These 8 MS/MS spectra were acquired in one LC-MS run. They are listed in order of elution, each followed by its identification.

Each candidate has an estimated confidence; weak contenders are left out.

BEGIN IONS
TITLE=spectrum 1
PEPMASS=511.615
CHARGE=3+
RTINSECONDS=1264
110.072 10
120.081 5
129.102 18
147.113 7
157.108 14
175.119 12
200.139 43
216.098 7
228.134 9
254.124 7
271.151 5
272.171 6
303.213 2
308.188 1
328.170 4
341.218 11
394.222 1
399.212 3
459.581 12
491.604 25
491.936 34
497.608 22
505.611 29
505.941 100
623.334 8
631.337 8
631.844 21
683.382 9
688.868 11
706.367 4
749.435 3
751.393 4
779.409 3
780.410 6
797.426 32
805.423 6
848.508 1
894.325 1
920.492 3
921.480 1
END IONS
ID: NRGPPPSWGRRPR (0.90)
Fragment annotation: [(505.941, "p-NH3^3+"), (505.611, "p-H2O^3+"), (631.844, "y11^2+"), (157.108, "y1-H2O"), (175.119, "y1"), (623.334, "y11-NH3^2+"), (631.337, "b11^2+"), (254.124, "b2-NH3"), (272.171, "y2"), (271.151, "b2"), (706.367, "b7"), (328.170, "b3")]

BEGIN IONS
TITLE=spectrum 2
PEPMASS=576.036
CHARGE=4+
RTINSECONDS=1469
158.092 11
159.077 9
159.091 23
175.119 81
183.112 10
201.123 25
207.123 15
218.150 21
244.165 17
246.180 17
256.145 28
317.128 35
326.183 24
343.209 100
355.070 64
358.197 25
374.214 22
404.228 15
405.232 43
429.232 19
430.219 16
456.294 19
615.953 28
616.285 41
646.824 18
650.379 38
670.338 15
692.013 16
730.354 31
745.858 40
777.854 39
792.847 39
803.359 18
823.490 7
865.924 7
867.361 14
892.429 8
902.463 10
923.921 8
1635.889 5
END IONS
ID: LDGERPGPNRNNM[Oxidation]SPHGIPAR (0.90)
Fragment annotation: [(343.209, "y3"), (175.119, "y1"), (616.285, "b17^3+ isotope"), (777.854, "b14^2+"), (650.379, "y6"), (615.953, "b17^3+"), (201.123, "a2"), (326.183, "y3-NH3"), (374.214, "y7^2+"), (456.294, "y4"), (158.092, "y1-NH3"), (865.924, "y16^2+")]

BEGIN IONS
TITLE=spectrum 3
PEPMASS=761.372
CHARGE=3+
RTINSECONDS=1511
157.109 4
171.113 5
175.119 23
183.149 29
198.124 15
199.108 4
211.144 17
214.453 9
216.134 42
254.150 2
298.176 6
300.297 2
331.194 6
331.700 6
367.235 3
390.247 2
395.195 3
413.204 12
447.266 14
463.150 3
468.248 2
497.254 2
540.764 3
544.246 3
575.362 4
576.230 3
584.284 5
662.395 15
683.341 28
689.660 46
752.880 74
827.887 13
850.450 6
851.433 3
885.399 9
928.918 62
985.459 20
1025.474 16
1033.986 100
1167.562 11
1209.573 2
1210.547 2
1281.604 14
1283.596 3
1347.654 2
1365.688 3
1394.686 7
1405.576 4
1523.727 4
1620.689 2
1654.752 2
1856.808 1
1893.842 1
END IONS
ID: SKPLSDMELNSSSEDSKGSKR (0.99)
Fragment annotation: [(1033.986, "y19^2+"), (928.918, "y17^2+"), (689.660, "y19^3+"), (216.134, "b2"), (183.149, "int PL-CO"), (175.119, "y1"), (985.459, "y18^2+"), (211.144, "int PL"), (1025.474, "y19-NH3^2+"), (198.124, "b2-H2O"), (662.395, "y6"), (447.266, "y4"), (1281.604, "y12"), (827.887, "y15^2+"), (413.204, "int PLSD"), (1167.562, "y11"), (885.399, "y16^2+"), (1394.686, "y13"), (331.700, "y6^2+"), (298.176, "int PLS"), (584.284, "y11^2+"), (199.108, "b2-NH3"), (575.362, "y5"), (1523.727, "y14"), (157.109, "y1-H2O"), (544.246, "int PLSDM"), (463.150, "int SDME"), (540.764, "y10^2+"), (497.254, "y9^2+"), (1620.689, "b15"), (1654.752, "y15"), (390.247, "y3"), (1856.808, "y17")]

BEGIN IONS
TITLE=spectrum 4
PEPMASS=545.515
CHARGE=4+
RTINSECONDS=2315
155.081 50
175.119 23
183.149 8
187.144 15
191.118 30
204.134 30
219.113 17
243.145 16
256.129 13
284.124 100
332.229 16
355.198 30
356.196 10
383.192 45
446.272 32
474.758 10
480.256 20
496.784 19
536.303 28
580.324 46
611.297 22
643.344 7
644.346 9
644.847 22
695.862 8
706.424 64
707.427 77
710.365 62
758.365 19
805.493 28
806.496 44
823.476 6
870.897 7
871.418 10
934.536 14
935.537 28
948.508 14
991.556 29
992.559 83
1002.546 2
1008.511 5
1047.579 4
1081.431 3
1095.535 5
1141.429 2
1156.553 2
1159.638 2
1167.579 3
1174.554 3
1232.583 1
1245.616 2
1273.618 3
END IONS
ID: KVPNSEEYHSHLFMAYAR (0.90)
Fragment annotation: [(175.119, "y1"), (611.297, "y5"), (480.256, "y4"), (758.365, "y6"), (870.897, "y14^2+"), (1095.535, "y9"), (1008.511, "y8")]

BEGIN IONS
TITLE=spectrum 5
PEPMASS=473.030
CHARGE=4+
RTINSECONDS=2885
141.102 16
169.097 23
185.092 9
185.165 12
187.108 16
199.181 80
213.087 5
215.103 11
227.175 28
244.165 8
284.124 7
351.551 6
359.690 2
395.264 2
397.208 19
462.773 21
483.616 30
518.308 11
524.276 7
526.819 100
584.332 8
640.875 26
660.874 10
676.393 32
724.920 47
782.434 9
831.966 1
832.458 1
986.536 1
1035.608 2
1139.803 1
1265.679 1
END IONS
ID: LIVDPALDPALRRPSQK (0.90)
Fragment annotation: [(526.819, "y9^2+"), (199.181, "a2"), (724.920, "y13^2+"), (676.393, "y12^2+"), (483.616, "y13^3+"), (227.175, "b2"), (640.875, "y11^2+"), (169.097, "int PA"), (397.208, "int DPAL"), (187.108, "int VD-CO"), (141.102, "int PA-CO"), (518.308, "y9-NH3^2+"), (215.103, "int VD"), (782.434, "y14^2+"), (185.092, "int PS"), (584.332, "y10^2+"), (284.124, "int DPA"), (351.551, "y9^3+"), (213.087, "int DP"), (1035.608, "y9-NH3"), (831.966, "y15^2+")]

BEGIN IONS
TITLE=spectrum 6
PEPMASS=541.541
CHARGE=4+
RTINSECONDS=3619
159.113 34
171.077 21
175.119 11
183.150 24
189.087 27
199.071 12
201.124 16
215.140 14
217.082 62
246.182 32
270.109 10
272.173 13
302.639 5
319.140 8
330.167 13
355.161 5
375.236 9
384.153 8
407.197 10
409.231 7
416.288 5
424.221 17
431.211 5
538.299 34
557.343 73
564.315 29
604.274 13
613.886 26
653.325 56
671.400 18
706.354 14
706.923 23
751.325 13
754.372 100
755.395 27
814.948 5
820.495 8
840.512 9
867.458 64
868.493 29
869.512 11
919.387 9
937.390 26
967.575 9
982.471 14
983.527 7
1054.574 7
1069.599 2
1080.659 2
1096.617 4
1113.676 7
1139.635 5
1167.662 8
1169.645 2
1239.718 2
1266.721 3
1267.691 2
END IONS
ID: KDYQSEADLPIRSPFGIVK (0.90)
Fragment annotation: [(557.343, "y10^2+"), (246.182, "y2"), (613.886, "y11^2+"), (937.390, "b8"), (706.923, "y13^2+"), (671.400, "y12^2+"), (751.325, "b6"), (604.274, "b5-H2O"), (407.197, "b3"), (919.387, "b8-H2O"), (1113.676, "y10"), (814.948, "y15^2+"), (302.639, "b5-H2O^2+"), (416.288, "y4")]

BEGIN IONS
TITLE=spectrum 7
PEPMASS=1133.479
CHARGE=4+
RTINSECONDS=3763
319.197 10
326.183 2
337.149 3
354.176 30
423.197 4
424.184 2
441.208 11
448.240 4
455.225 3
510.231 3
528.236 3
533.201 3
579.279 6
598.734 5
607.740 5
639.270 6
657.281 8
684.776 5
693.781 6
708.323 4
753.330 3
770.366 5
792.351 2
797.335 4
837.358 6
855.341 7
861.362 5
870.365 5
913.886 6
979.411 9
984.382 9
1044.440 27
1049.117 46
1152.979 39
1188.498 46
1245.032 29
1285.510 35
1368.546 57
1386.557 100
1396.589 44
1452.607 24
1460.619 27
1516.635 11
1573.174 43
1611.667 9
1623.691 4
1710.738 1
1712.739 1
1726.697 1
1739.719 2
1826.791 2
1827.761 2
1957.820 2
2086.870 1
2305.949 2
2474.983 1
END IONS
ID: SMANEANHEETATPQQSSELASMEMNESSRWTEEEMETAK (0.99)
Fragment annotation: [(1386.557, "b13"), (1368.546, "b13-H2O"), (1049.117, "y27^3+"), (1188.498, "y20^2+"), (1396.589, "y24^2+"), (1573.174, "y27^2+"), (1152.979, "y19^2+"), (1285.510, "b12"), (354.176, "int PQQ"), (1245.032, "y21^2+"), (1460.619, "y25^2+"), (441.208, "int PQQS"), (319.197, "y3"), (984.382, "b9"), (1611.667, "b15"), (979.411, "y16^2+"), (657.281, "int PQQSSE"), (855.341, "b8"), (579.279, "y5"), (693.781, "b13^2+"), (913.886, "b17^2+"), (837.358, "y7"), (861.362, "b16-H2O^2+"), (598.734, "b11-H2O^2+"), (870.365, "b16^2+"), (607.740, "b11^2+"), (684.776, "b13-H2O^2+"), (797.335, "b15-H2O^2+"), (708.323, "y6"), (448.240, "y4"), (1623.691, "y28^2+"), (533.201, "b5"), (455.225, "int TPQQ"), (792.351, "y13^2+"), (1739.719, "b16"), (1957.820, "y16"), (1712.739, "y14"), (2086.870, "y17")]

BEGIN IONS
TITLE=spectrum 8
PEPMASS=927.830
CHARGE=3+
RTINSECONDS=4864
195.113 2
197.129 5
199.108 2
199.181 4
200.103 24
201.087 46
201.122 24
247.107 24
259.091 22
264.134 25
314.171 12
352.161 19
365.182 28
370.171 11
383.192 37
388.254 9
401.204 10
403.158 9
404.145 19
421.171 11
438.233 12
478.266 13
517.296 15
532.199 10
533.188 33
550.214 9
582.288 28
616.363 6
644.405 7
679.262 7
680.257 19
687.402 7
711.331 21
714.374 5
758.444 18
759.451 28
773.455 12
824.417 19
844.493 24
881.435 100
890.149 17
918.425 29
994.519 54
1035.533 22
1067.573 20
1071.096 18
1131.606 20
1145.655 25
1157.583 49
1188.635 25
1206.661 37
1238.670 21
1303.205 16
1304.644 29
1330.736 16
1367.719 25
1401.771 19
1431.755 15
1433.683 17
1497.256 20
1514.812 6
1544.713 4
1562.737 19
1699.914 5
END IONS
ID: GGPSAGDVEAIKNAIANASTLAEVERLK (0.90)
Fragment annotation: [(1206.661, "y23^2+"), (1145.655, "y10"), (844.493, "y7"), (1401.771, "y13"), (352.161, "b5-H2O"), (1071.096, "y20^2+"), (1330.736, "y12"), (773.455, "y6"), (370.171, "b5"), (644.405, "y5"), (1699.914, "y16")]
Further peaks fit a co-eluting peptide: QYEEFYIGLEGSFGSK [z=2] - b3 421.171, y4 438.233, b4 550.214, y6 582.288, y7 711.331, y8 824.417, y9 881.435, y10 994.519, y11 1157.583, y14 1562.737

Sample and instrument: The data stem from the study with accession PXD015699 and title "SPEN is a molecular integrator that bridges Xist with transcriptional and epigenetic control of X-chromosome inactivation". The sample comes from Mus musculus. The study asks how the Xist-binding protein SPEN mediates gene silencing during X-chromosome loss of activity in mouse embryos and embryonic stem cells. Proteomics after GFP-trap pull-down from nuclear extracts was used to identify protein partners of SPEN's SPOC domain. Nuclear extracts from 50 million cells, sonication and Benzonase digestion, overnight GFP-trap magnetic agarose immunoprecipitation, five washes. Recorded for this sample: material: nuclear extract; extract: GFP-trap immunoprecipitate. Enzyme: trypsin. Acquisition: HCD on Q Exactive HF-X.